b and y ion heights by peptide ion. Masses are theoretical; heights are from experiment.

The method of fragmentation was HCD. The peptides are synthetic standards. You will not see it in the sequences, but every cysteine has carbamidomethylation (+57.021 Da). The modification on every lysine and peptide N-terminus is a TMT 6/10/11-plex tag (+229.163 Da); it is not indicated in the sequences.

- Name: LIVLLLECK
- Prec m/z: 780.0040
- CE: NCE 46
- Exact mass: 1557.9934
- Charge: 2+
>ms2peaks
	343.25	100.0 [b1]
	456.34	78.0 [b2]
	555.41	61.0 [b3]
	668.49	35.0 [b4]
	536.31	23.0 [y2]
	376.28	15.0 [y1]
	665.35	13.0 [y3]
	781.57	11.0 [b5]
	778.43	10.0 [y4]
	891.52	6.0 [y5]
	1004.60	4.0 [y6]
	894.66	2.0 [b6]
	1103.67	2.0 [y7]
//

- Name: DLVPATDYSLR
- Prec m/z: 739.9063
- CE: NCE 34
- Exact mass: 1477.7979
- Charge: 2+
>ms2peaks
	557.35	100.0 [b3]
	538.30	79.3 [y4]
	458.28	62.1 [b2]
	922.46	58.6 [y8]
	345.20	44.8 [b1]
	175.12	27.6 [y1]
	941.51	27.6 [b7]
	1134.62	13.8 [y10]
	1021.53	10.3 [y9]
	725.44	6.9 [b5]
	1191.61	3.4 [b9]
//

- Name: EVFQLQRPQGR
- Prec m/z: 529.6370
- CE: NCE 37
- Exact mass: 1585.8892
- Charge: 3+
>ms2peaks
	457.25	100.0 [y4]
	458.28	86.5 [b2]
	605.35	83.8 [b3]
	733.41	72.9 [b4]
	614.85	51.4 [y10++]
	565.83	32.4 [b7++]
	175.12	29.7 [y1]
	359.21	29.7 [b1]
	706.90	27.0 [b10++]
	614.36	21.6 [b8++]
	846.49	21.6 [b5]
	678.39	18.9 [b9++]
	565.31	16.2 [y9++]
	229.13	10.8 [y4++]
	232.14	8.1 [y2]
	974.55	8.1 [b6]
	360.20	5.4 [y3]
	427.75	5.4 [y7++]
	491.78	5.4 [y8++]
	613.35	5.4 [y5]
	307.18	2.7 [y5++]
	371.21	2.7 [y6++]
//